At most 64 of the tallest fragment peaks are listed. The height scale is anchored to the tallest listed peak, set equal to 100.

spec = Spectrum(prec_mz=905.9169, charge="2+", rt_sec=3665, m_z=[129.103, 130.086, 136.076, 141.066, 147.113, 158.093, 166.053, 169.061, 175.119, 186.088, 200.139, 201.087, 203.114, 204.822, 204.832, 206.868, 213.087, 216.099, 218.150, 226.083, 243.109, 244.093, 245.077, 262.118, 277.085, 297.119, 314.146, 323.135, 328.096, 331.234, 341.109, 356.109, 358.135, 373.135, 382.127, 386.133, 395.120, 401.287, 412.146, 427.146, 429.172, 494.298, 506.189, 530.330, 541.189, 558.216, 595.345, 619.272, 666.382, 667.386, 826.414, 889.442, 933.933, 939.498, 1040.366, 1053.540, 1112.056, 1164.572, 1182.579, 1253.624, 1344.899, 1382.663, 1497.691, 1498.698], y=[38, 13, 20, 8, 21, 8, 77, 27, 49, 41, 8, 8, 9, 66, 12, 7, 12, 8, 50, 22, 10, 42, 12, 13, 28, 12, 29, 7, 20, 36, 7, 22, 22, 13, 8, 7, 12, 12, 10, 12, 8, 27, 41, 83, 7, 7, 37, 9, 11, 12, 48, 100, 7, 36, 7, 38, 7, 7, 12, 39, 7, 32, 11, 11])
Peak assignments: 129.10 -> y1-H2O | 130.09 -> y1-NH3 | 136.08 -> imm(Y) | 147.11 -> y1 | 158.09 -> a2 | 169.06 -> b2-NH3 | 186.09 -> b2 | 200.14 -> y2-H2O | 201.09 -> EA internal | 216.10 -> QD-CO internal | 218.15 -> y2 | 243.11 -> NQ internal | 244.09 -> QD internal | 245.08 -> DE internal | 297.12 -> b3-NH3 | 314.15 -> b3 | 331.23 -> y3 | 358.14 -> NQD internal | 373.14 -> QDE internal | 412.15 -> b4-NH3 | 429.17 -> b4 | 494.30 -> y4 | 541.19 -> b5-NH3 | 558.22 -> b5 | 595.35 -> y5 | 666.38 -> y6 | 826.41 -> y7 | 939.50 -> y8 | 1053.54 -> y9 | 1164.57 -> y10-H2O | 1182.58 -> y10 | 1253.62 -> y11 | 1382.66 -> y12 | 1497.69 -> y13 | 1498.70 -> y13 M+1
Candidate: ANQDEAENLC[Carbamidomethyl]ATYLAK
Est. probability: 0.99
Modifications: carbamidomethylation on C10
Elemental formula: C75H119N21O29S
Precursor mass error: -0.6 ppm
Intensity explained: 53%
Bonds covered: 14 of 15
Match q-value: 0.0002

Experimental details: Protease for the digest: trypsin. These spectra were measured on Q Exactive.